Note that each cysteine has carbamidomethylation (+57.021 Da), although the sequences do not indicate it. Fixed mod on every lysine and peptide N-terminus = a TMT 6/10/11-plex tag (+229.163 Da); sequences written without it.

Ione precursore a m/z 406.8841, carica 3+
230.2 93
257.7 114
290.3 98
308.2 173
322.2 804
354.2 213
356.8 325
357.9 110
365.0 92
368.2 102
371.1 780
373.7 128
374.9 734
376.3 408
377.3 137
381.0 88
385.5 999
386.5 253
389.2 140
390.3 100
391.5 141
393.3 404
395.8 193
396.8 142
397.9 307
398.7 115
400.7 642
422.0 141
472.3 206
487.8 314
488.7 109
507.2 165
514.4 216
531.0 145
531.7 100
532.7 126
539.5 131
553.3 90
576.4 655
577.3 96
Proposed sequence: YGGHTEAVR
Confidence in the match: 30%
What each peak is:
y6(2+)	356.8
y7(2+)	385.5
b1	393.3
b3	507.2

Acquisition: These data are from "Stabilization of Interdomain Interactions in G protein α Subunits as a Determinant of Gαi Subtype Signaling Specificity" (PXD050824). The biological source of the sample is Homo sapiens. Proteolysis was carried out with trypsin. How were the spectra acquired? On Orbitrap Fusion, using CID. Expect fragment mass errors of up to 0.5 m/z.